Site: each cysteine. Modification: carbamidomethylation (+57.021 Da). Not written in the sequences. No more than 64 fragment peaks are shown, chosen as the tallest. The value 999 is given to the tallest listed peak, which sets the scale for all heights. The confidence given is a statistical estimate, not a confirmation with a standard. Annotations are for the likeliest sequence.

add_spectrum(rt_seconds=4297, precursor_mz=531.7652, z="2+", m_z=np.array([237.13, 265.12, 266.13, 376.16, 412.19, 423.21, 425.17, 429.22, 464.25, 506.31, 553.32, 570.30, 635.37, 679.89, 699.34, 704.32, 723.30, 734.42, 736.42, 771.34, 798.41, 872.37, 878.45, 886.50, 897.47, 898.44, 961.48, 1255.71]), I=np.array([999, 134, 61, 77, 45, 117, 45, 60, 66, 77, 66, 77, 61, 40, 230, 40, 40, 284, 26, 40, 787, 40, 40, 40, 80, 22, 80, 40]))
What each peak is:
ion	m/z
a2	237.13
b2	265.12
y4	570.30
y5	699.34
y6	798.41
y7-CH4SO	897.47
Proposed peptide: TYVEM[+15.9949]YLK
Est. probability: 99%
Modified residues: oxidation on M5 | Elemental formula: C49H75N9O15S | Observed mass: 1061.516 Da | Order not shown by the fragments: T1-Y2, M5-K8

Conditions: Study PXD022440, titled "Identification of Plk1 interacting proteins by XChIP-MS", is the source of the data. The sample was prepared from Xenopus laevis. The study asks which chromatin-bound and nuclear proteins interact with Polo-like kinase 1 during unperturbed DNA replication in Xenopus egg extracts. Sperm nuclei replicated in extract for 15 or 60 minutes were cross-linked, their chromatin was sheared, and it was immunoprecipitated with anti-Plk1 or pre-immune control serum before shotgun proteomics. Protease for the digest: trypsin. Acquisition instrument: TripleTOF 4600.